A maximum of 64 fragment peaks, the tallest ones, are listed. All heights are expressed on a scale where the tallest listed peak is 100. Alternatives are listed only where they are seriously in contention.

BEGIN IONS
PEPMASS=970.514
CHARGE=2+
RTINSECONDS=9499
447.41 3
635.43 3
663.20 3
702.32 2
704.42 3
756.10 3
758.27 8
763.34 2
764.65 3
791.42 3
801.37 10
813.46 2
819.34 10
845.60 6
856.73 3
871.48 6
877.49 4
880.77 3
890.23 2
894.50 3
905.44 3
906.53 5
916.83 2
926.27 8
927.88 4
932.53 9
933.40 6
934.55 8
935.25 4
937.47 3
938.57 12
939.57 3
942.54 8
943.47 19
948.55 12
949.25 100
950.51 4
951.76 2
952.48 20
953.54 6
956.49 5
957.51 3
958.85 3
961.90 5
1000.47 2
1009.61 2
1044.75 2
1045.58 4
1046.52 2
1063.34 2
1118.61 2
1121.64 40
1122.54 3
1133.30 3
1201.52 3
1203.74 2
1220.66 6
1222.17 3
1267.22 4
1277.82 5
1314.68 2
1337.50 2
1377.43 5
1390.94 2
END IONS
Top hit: EFADSLGVPFLETSAK[+229.1629]
Assignment confidence: near certain
Runners-up: none found
Elemental formula: C86[13C]4H139N18[15N]O28 | Bond coverage: 6 of 15 | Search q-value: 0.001 | Organism: Mus musculus | Measured neutral mass: 1939.013 Da
What each peak is: y2 +AK[+229.1629] = 447.41; y6 = 877.49; y8 +PF = 1121.64; y9 +V = 1220.66; y11 +LG = 1390.94; b6 = 663.20; b8 +GV = 819.34; b10 +PF = 1063.34; y9-NH3 = 1203.74; b7-H2O = 702.32; b8-H2O = 801.37; b10-H2O = 1045.58; b10-H2O M+1 = 1046.52; y8 M+1 = 1122.54

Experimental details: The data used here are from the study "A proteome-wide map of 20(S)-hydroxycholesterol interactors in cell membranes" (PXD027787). The origin of the sample is Mus musculus. Recorded for this sample: strain: NIH3T3; material: cell lysate; extract: biotinylated 20(S)-hydroxycholesterol probe pulldown; method: TMT6plex labelling, real-time search. Digestion: trypsin. The technique used to fragment the peptides was CID. Fragment masses are of low resolution, good to about 0.5 m/z.